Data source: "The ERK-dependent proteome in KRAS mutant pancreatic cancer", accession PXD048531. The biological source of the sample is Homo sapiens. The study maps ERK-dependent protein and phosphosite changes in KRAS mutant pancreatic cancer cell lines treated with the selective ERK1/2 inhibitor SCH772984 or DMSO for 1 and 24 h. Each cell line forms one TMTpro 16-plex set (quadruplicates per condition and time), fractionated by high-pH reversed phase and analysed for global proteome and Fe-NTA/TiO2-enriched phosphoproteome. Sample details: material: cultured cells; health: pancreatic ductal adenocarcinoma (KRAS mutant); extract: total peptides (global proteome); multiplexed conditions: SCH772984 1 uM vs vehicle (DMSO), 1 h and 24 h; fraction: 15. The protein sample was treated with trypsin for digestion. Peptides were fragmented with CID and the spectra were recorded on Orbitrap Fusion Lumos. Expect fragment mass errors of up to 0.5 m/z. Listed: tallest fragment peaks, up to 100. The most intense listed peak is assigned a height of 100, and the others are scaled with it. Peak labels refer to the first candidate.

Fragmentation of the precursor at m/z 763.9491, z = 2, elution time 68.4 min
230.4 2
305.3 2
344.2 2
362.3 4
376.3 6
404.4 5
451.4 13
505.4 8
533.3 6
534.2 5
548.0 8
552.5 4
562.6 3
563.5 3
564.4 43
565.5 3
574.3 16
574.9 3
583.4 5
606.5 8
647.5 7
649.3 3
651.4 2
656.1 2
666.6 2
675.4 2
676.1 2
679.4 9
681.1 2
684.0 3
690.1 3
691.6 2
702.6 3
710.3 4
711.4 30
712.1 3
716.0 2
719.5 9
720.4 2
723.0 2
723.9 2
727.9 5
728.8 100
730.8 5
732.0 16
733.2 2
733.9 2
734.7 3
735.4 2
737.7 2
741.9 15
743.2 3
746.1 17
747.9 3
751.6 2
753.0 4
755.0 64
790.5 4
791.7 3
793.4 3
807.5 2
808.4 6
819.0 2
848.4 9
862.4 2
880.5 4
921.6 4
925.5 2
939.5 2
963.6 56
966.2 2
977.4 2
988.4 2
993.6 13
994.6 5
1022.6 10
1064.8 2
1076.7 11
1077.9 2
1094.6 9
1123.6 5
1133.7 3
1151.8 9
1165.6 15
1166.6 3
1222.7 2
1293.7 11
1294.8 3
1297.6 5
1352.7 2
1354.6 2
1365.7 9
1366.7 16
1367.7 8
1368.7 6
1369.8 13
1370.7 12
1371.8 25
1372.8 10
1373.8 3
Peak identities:
451.4  y1 +K[TMTpro]
564.4  y2 +L
679.4  y3 +D
921.6  y5 +LE
1022.6  y6 +T
1151.8  y7 +E
376.3  b1 +[TMTpro]-A
505.4  b2 +E
606.5  b3 +T
719.5  b4 +L
848.4  b5 +E
963.6  b6 +D
1076.7  b7 +L
790.5  y4-H2O
1133.7  y7-H2O
755.0  p-H2O(2+)
565.5  y2 isotope
720.4  b4 isotope
Possible identities:
#1 [TMTpro]-AETLEDLK[TMTpro] [very high]
Modified residues: a TMTpro tag on the N-terminus and a TMTpro tag on K8
Calculated monoisotopic mass: 1525.8849 Da
Precursor error: -0.8 ppm
Backbone bonds with an ion: 7 of 7
Species: Homo sapiens
Precursor neutral mass: 1525.884 Da
Residues whose order the peaks leave open: none